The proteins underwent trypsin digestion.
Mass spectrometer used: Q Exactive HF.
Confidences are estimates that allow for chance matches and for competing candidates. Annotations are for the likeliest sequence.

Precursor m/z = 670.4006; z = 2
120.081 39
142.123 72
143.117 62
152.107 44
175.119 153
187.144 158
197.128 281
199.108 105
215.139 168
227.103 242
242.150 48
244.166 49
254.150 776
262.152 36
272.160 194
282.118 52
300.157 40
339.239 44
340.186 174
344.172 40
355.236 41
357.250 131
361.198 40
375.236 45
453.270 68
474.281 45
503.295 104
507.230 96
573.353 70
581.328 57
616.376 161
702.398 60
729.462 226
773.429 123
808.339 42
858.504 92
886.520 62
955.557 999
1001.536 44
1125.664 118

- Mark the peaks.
  955.557 y8, 254.150 b3-H2O, 197.128 b2-H2O, 227.103 int PE, 729.462 y6, 272.160 b3, 340.186 int LPE, 215.139 b2, 616.376 y5, 187.144 a2, 175.119 y1, 1125.664 y10, 199.108 int PE-CO, 503.295 y4, 858.504 y7, 453.270 int LPEI, 581.328 int PEIIQ, 244.166 a3, 242.150 int IQ, 375.236 y3, 355.236 int IIQ, 262.152 y2

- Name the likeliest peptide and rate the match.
  * LTGLPEIIQLSR, probability 99%
Probable second peptide in the scan: SGHPGAPM(ox)GMADIAEVLWR (3+), giving 282.118 b3, 361.198 y2, 474.281 y3, 507.230 b6, 573.353 y4, 702.398 y5, 773.429 y6, 808.339 b9, 886.520 y7, 1001.536 y8